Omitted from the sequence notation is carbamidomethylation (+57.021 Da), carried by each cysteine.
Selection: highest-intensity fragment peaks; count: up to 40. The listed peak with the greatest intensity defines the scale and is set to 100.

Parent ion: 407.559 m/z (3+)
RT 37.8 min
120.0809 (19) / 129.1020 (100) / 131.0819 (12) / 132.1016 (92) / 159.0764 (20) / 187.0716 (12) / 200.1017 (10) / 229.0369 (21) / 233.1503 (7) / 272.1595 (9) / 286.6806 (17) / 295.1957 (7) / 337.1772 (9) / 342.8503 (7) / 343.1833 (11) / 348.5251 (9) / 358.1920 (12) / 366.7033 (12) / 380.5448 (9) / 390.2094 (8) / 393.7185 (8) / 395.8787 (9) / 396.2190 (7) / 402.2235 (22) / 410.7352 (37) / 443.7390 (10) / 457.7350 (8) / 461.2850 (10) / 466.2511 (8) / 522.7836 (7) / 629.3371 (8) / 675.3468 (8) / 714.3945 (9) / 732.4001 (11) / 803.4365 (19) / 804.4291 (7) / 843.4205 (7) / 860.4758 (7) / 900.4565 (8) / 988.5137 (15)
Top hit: KGFKGVDAQGTL 99%
Modified residues: none
Calculated mass: 1219.6561 Da
Share of listed intensity explained: 50%
Bond coverage: 6 of 11
Source protein: Myelin basic protein (MBP, P02686)
Location: 273-284
Organism: Homo sapiens
Identified fragments: 120.0809 [immonium F], 131.0819 [int(GT-28)], 132.1016 [y1], 159.0764 [int(GT)], 187.0716 [int(DA)], 200.1017 [int(AQ)], 233.1503 [y2], 272.1595 [y3-18], 358.1920 [b7-17^2], 366.7033 [b7^2], 390.2094 [int(GFKG)], 402.2235 [b8^2], 457.7350 [b9-17^2], 461.2850 [b4], 466.2511 [b9^2], 714.3945 [b7-18], 732.4001 [b7], 803.4365 [b8], 988.5137 [b10]

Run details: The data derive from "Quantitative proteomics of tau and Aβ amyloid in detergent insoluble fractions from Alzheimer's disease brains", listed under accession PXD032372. Species: Homo sapiens. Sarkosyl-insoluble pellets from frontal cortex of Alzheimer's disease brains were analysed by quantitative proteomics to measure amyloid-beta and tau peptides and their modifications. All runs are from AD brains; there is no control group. Experimental condition: material: frontal cortex; clinical group: Alzheimer's disease. Proteins were subjected to digestion with Lys-N. Spectra were recorded on Orbitrap Eclipse using HCD fragmentation.